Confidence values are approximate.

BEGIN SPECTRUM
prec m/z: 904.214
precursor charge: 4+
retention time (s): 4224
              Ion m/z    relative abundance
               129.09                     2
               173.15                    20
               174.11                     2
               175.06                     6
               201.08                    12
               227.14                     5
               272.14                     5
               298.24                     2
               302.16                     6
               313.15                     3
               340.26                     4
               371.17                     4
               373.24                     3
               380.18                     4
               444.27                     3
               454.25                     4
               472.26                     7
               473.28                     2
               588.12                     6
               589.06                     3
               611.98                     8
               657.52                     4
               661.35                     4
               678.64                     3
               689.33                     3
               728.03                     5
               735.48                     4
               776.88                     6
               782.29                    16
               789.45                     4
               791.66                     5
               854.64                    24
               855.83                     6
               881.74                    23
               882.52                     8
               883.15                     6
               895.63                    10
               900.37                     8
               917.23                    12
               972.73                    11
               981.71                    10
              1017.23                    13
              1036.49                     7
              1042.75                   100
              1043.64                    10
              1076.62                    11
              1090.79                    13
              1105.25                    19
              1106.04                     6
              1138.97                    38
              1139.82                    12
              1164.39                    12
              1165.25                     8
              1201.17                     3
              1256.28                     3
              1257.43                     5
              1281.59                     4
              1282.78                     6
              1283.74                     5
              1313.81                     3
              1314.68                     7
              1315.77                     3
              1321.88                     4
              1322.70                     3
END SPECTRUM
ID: SITSTPLSGKESVFFAEAPFKAEISSIQENKDR
Conf.: strong
Next best: none
Chemical formula: C160H253N41O54 | Theoretical neutral mass: 3612.8312 Da | Explained intensity: 43% | Backbone bonds with an ion: 13 of 32 | Neutral mass: 3612.827 Da | Order taken from the database: S1-I2, S4-K10, S12-V13, A18-I24, S25-I27, E29-D32
Labelled peaks: 173.15 (a(2)+), 175.06 (y(1)+), 201.08 (b(2)+), 272.14 (y(2)-H2O+), 302.16 (b(3)+), 371.17 (b(4)-H2O+), 472.26 (b(5)-H2O+), 473.28 (b(5)-H2O+ 13C), 661.35 (y(5)+), 789.45 (y(6)+), 791.66 (b(15)++), 881.74 (y(15)++ or y(23)+++), 917.23 (y(16)++), 972.73 (b(10)+ or y(17)-H2O++), 981.71 (y(17)++), 1017.23 (y(18)++), 1076.62 (y(9)+), 1090.79 (y(19)++), 1105.25 (y(30)+++), 1138.97 (y(31)+++), 1164.39 (y(20)++), 1257.43 (y(22)++), 1321.88 (y(23)++)

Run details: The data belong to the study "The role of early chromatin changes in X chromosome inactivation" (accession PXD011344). Origin (species): Mus musculus. The study examines the order of chromatin and transcription changes during X chromosome loss of activity, induced by doxycycline-driven Xist expression in female mouse embryonic stem cells. To find HDAC3 interaction partners, anti-FLAG immunoprecipitations from endogenously 3xFLAG-tagged HDAC3 cells were compared with untagged parental cells by label-free mass spectrometry, in five replicates each. Nuclear extracts, anti-FLAG M2 magnetic bead IP, on-bead trypsin/LysC digestion, C18 StageTip desalting; nano-LC on 50 cm C18 column, 100 min gradient, Orbitrap Fusion with HCD fragmentation and ion trap MS2; label-free quantification. Sample details: strain: TX1072 female embryonic stem cell line or derived clone; material: embryonic stem cell nuclear extract; extract: anti-FLAG immunoprecipitation, on-bead digest. Protease used: trypsin. MS2 spectra: HCD, acquired on Orbitrap Fusion. Fragment m/z values are accurate only to about 0.5.